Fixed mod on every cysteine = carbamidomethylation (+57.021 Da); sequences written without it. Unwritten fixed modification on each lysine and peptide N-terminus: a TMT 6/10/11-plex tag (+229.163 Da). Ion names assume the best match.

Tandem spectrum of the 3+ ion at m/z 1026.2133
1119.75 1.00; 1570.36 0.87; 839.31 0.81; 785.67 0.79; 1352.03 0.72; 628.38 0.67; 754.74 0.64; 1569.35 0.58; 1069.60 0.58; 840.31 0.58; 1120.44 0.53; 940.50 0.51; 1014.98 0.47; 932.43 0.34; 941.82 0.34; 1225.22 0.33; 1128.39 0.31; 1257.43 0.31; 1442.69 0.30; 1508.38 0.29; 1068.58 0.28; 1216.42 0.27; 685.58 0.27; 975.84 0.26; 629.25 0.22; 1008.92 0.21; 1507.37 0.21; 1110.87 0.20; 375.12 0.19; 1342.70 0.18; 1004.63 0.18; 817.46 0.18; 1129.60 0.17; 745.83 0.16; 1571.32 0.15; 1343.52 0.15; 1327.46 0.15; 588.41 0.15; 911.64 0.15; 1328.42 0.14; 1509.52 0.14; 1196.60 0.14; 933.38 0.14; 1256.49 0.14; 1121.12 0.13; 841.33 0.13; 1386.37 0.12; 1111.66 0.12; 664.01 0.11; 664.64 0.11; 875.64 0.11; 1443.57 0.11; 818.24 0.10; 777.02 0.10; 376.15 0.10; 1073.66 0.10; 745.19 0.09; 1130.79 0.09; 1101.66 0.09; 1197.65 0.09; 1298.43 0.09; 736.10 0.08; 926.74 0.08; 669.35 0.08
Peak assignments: 375.12 y3 | 628.38 y6 | 839.31 y8 | 940.50 y9 | 1068.58 y10 | 1196.60 y11 | 754.74 y14²⁺ | 875.64 y16²⁺ | 588.41 b4 | 817.46 b6 | 932.43 b7 | 1128.39 b9 | 1256.49 b10 | 1327.46 b11 | 785.67 b13²⁺ | 1119.75 b19²⁺ | 1225.22 b21²⁺ | 1352.03 b24²⁺ | 1342.70 b24-H2O²⁺ | 1386.37 b25-H2O²⁺ | 1442.69 b26-H2O²⁺ | 629.25 y6+i | 933.38 b7+i | 1197.65 y11+i | 1328.42 b11+i
Leading candidate: TGTVTQDPVQANQPLTQQTPNPGVSLR
Assignment confidence: 99%
Close rivals: none
PTMs: only the fixed ones; Formula: C128[13C]4H219N38[15N]O45; Monoisotopic mass: 3075.6152 Da; Error: +0.9 ppm; Matched intensity: 50%; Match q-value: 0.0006; Measured neutral mass: 3075.618 Da

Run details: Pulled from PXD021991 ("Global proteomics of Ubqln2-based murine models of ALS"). The study's record names Homo sapiens and Mus musculus. Recorded for this sample: material: hippocampus; tmt channels: Ubqln2 knockout and wild type littermates mixed; method: TMT10-plex SPS-MS3, Orbitrap Fusion; fraction: 1. Proteolysis: trypsin. Note that fragmentation was by CID. Fragment tolerance: 0.5 m/z.